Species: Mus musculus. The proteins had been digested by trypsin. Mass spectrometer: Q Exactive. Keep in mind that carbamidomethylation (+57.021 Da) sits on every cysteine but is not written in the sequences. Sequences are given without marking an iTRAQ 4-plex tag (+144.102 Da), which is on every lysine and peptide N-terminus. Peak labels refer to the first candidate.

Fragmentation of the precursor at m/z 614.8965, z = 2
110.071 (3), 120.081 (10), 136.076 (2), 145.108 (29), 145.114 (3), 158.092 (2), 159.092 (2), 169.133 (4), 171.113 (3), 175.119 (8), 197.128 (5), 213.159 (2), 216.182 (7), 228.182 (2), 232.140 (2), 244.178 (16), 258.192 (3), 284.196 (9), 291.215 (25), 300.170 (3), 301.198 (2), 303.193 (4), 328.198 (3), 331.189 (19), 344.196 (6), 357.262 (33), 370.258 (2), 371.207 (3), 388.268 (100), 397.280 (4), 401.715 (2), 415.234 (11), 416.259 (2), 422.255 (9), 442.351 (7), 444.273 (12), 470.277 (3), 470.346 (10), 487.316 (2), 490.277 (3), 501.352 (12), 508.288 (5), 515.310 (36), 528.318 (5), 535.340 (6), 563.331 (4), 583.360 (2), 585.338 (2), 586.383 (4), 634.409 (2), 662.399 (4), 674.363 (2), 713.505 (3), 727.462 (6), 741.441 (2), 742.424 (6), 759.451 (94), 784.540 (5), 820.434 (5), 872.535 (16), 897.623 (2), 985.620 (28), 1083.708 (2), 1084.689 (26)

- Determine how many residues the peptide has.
  10 residues.

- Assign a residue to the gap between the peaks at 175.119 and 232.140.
  A gap of 57.021 fits glycine (G), residue mass 57.021.

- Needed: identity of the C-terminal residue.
  It is arginine (R).

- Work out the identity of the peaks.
  175.12 y_1 | 232.14 y_2 | 416.26 y_4 | 563.33 y_5 | 662.40 y_6 | 759.45 y_7 | 872.54 y_8 | 985.62 y_9 | 244.18 b_1 | 357.26 b_2 | 470.35 b_3 | 158.09 y_1-NH3 | 328.20 y_3-NH3 | 742.42 y_7-NH3 | 216.18 a_1 | 442.35 a_3 | 344.20 int. PVF | 415.23 int. PVFA | 528.32 int. PVFAL | 585.34 int. PVFALG | 120.08 F immonium | 145.11 tag ion

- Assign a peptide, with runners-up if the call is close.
  VLIPVFALGR
Estimated probability: 0.99

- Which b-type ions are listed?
  b1, b2 and b3.